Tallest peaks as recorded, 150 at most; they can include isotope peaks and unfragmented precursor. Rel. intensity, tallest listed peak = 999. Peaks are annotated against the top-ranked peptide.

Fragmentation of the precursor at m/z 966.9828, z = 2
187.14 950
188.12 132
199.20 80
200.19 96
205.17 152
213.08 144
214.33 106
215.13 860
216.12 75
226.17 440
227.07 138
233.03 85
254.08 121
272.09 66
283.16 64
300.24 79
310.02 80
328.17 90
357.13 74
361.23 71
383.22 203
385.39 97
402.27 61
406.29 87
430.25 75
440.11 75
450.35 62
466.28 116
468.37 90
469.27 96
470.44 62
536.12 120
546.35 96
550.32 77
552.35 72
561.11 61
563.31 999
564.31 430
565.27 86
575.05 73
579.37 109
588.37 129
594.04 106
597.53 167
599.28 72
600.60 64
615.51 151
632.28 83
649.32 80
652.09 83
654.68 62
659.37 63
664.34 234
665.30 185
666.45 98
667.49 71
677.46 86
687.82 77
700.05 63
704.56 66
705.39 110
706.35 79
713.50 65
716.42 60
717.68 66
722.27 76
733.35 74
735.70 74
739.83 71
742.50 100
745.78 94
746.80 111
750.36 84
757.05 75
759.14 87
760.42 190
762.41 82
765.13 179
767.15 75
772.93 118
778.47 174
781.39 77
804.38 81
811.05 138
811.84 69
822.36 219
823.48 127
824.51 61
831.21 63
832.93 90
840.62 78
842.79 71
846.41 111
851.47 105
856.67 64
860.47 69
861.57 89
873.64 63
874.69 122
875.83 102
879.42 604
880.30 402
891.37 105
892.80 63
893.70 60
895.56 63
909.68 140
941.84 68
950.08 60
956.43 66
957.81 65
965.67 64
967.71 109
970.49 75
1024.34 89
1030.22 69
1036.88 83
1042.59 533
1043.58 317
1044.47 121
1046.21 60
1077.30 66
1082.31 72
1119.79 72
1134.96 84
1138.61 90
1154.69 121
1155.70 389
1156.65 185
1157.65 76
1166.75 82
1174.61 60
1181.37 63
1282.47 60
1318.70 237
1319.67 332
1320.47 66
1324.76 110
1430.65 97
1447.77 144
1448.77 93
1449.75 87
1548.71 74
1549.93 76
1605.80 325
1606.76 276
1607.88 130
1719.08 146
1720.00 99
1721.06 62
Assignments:
y4+ 466.28
y5+ +P 563.31
y6+ +T 664.34
y8+ +GT 822.36
y9+ +G 879.42
y10+ +Y 1042.59
y11+ +L 1155.70
y12+ +Y 1318.70
y13+ +E 1447.77
y14+ +T 1548.71
y15+ +G 1605.80
b2+ +TL 215.13
b3+ +L 328.17
b4+ +G 385.39
b6+ +TE 615.51
b7+ +Y 778.47
y11-NH3+ 1138.61
y13-NH3+ 1430.65
b5-H2O+ 468.37
b7-H2O+ 760.42
b8-H2O+ 873.64
a2+ 187.14
a3+ 300.24
a7+ 750.36
y5+ 13C 564.31
y8+ 13C 823.48
y9+ 13C 880.30
y10+ 13C 1043.58
y11+ 13C 1156.65
y13+ 13C 1448.77
y15+ 13C 1606.76
Best match: TLLGTEYLYGGTTPKGFD
Estimated confidence: 99%
Chemical formula: C89H133N19O29
Precursor mass error: -0.3 ppm
Backbone bonds with an ion: 12 of 17
Protein: NLP/P60 protein (Ccel_2128, B8I439)
Location: 120-137
Precursor neutral mass: 1931.951 Da
Termini: one end was not made by the enzyme

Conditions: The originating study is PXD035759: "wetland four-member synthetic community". Experimental condition: organism: Ruminiclostridium cellulolyticum + Desulfovibrio vulgaris + Methanospirillum hungatei + Methanosaeta concilii; strain: H10 + Hildenborough + JF-1 + GP6; material: cells (quad-culture cell pellet); medium: modified VM medium with 10 g/L cellulose. The proteins had been digested by trypsin. How were the spectra acquired? On LTQ Orbitrap Elite, using HCD. Fragments were measured at unit resolution, so match them within 0.5 m/z.